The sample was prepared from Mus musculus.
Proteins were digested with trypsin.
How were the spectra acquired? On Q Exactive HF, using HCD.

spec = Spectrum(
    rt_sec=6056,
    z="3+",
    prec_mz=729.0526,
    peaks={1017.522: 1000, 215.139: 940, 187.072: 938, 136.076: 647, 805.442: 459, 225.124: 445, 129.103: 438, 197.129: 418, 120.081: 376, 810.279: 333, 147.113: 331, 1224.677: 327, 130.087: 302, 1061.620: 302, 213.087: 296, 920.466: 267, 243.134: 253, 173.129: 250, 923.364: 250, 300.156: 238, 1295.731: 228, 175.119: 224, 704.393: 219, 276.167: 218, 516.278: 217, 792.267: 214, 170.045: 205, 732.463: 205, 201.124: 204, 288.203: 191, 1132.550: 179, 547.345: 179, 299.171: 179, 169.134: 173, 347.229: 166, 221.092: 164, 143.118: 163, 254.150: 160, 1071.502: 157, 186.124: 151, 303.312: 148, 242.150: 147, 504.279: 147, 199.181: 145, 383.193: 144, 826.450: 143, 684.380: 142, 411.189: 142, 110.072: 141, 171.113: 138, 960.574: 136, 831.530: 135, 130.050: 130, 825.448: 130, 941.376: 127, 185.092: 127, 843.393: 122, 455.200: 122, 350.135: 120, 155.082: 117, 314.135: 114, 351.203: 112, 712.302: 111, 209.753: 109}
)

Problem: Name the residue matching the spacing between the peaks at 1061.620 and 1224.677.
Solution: The spacing of 163.057 matches tyrosine (Y), whose residue mass is 163.063.

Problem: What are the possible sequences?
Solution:
* ELGEYGLQAYTEVK(cam)TVTVK	highly likely

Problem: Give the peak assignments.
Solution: y1+ = 147.11 | y3+ = 347.23 | y5+ = 547.35 | y6+ = 732.46 | y7+ = 831.53 | y8+ = 960.57 | y9+ = 1061.62 | y10+ = 1224.68 | y11+ = 1295.73 | b2+ = 243.13 | b3+ = 300.16 | y1-H2O+ = 129.10 | y1-NH3+ = 130.09 | b2-H2O+ = 225.12 | b4-H2O+ = 411.19 | a2+ = 215.14 | internal GLQ = 299.17 | internal GEY = 350.14 | imm Y = 136.08

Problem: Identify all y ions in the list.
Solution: y1, y3, y5, y6, y7, y8, y9, y10 and y11.